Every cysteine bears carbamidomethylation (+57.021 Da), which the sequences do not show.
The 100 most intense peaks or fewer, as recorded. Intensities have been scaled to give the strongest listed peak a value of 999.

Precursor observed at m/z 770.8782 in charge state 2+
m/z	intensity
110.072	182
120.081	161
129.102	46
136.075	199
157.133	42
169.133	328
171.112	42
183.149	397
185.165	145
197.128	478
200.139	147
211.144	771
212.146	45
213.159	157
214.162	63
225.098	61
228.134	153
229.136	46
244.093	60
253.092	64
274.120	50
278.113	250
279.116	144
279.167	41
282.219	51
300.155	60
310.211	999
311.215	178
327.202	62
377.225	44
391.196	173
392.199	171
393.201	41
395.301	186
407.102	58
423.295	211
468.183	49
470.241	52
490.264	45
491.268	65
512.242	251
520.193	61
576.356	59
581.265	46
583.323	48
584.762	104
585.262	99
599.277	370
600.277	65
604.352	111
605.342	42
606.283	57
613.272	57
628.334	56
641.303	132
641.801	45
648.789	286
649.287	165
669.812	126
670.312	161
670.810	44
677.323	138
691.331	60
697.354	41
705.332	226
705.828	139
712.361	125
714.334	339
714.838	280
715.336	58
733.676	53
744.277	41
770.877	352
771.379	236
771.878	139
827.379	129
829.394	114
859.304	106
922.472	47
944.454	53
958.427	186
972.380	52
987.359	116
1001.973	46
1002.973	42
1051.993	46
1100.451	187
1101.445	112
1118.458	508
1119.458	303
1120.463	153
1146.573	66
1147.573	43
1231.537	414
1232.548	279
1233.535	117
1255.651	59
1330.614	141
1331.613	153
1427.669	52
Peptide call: LPVICMDISHDGAL
Probability correct: 0.99
Alternatives: none found
Modified residues: only the fixed ones | Molecular formula: C66H109N17O21S2 | Theoretical neutral mass: 1539.7425 Da | Mass error: -0.4 ppm | Matched intensity: 70% | Backbone bonds with an ion: 12 of 13 | Protein: WD repeat-containing protein 3 (WDR3, Q9UNX4) | Residues: 592-605 | Order not shown by the fragments: H10-D11
Annotated peaks: 110.072 is H immonium, 169.133 is internal-PV-CO, 183.149 is a2, 185.165 is internal-VI-CO, 197.128 is internal-PV, 211.144 is b2, 212.146 is b2 iso1, 213.159 is internal-VI, 225.098 is internal-SH, 244.093 is internal-DGA, 253.092 is internal-HD, 274.120 is internal-IC, 282.219 is a3, 310.211 is b3, 311.215 is b3 iso1, 395.301 is a4, 407.102 is internal-CMD, 423.295 is b4, 470.241 is internal-PVIC, 512.242 is y5, 581.265 is y6-H2O, 583.323 is b5, 599.277 is y6, 600.277 is y6 iso1, 641.303 is b11++, 641.801 is b11++ iso1, 669.812 is b12++, 670.312 is b12++ iso1, 670.810 is b12++ iso2, 705.332 is b13++, 705.828 is b13++ iso1, 712.361 is y7, 714.334 is y13++, 714.838 is y13++ iso1, 715.336 is y13++ iso2, 770.877 is precursor++, 771.379 is precursor++ iso1, 771.878 is precursor++ iso2, 827.379 is y8, 829.394 is b7, 958.427 is y9, 1100.451 is y10-H2O, 1118.458 is y10, 1119.458 is y10 iso1, 1120.463 is y10 iso2, 1231.537 is y11, 1232.548 is y11 iso1, 1330.614 is y12, 1331.613 is y12 iso1, 1427.669 is y13

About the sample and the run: Species sampled: Homo sapiens. Experimental condition: strain: K562; treatment: none (nuclear proteome); extract: nuclear extract, FASP digest; method: label-free, SAX fractionation; fraction: SAX pH 5. Fragment ions were generated by HCD.